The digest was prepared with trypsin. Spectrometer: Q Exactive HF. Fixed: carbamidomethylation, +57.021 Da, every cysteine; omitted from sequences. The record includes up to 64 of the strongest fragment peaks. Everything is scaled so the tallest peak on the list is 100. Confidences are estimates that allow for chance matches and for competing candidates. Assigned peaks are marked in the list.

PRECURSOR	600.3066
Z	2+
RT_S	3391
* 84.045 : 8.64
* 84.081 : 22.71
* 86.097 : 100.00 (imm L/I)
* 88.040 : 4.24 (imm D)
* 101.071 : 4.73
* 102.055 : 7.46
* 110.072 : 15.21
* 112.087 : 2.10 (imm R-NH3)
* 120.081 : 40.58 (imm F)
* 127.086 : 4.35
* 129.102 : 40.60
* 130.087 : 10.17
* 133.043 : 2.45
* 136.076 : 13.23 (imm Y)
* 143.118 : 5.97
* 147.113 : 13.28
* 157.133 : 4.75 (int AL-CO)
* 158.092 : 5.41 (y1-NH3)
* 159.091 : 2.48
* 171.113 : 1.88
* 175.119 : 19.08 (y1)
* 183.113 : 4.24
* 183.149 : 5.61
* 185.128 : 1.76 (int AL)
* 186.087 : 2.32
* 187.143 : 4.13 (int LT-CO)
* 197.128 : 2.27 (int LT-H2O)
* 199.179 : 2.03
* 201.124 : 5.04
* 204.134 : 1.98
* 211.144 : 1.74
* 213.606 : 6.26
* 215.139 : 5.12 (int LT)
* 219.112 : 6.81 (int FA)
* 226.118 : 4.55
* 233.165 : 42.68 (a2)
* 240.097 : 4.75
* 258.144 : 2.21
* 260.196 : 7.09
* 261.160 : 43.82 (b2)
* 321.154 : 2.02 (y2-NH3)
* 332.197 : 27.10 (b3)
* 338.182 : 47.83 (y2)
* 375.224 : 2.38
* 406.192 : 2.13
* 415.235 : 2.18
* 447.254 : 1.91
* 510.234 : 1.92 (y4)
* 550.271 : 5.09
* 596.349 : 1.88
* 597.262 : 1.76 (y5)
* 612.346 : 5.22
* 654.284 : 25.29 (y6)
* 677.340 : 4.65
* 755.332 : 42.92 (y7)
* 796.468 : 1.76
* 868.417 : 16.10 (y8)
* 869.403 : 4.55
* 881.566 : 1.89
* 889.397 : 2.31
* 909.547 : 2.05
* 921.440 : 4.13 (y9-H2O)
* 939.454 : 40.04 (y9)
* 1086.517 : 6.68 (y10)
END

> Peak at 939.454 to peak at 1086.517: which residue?
The match is phenylalanine (F): gap 147.063, residue mass 147.068.

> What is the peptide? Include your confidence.
IFALTGSGDYR (confidence 99%)